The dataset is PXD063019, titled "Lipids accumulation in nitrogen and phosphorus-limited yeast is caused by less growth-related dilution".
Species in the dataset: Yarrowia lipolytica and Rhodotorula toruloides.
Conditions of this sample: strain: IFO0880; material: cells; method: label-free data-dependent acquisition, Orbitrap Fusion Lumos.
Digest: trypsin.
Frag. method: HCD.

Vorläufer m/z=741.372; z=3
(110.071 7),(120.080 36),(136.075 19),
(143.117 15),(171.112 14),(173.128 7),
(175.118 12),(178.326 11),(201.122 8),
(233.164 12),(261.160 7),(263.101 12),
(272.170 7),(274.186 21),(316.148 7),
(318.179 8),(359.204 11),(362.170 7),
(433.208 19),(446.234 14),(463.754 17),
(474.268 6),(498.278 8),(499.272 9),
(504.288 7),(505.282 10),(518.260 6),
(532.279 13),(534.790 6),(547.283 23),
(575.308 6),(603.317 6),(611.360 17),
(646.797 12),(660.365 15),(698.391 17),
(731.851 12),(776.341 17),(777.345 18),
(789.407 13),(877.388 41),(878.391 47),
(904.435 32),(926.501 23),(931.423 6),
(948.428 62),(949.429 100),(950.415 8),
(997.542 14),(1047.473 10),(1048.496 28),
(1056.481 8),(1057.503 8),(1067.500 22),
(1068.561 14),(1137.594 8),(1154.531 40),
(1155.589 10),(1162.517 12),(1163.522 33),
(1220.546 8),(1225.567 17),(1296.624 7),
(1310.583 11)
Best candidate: RNGGLLSLDAASYDELTSSPR, probability 0.99
Modified residues: none
Calculated monoisotopic mass: 2221.0975 Da
Matched intensity: 34%
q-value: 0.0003
Protein: BY PROTMAP: gi|472581659|gb|EMS19382.1| oligosaccharyltransferase complex subunit gamma [Rhodosporidium toruloides NP11] gi|647398378|emb|CDR42237.1| RHTO0S06e11320g1_1 [Rhodosporidium toruloides] (FGENESH: predicted gene_3.634, A0A0K3CCM7)
Residues: 31-51
Order taken from the database: R1-L5, L8-D9
Labelled peaks:
ion	m/z
y1	175.118
y2	272.170
y3	359.204
y4	446.234
y5	547.283
y6	660.365
y7	789.407
y8	904.435
y9	1067.500
y10	1154.531
y11	1225.567
b5	498.278
b6	611.360
b7	698.391
b9	926.501
b9(2+)	463.754
b10	997.542
b10(2+)	499.272
b11	1068.561
b11(2+)	534.790
b12-H2O	1137.594
int(SLD)	316.148
imm Y	136.075
Looks chimeric with: GLFDVATEEEDVR (2+), giving b2 171.112, y2 274.186, b3 318.179, b4 433.208, b5 532.279, y6 776.341, y7 877.388, y8 948.428, y10 1162.517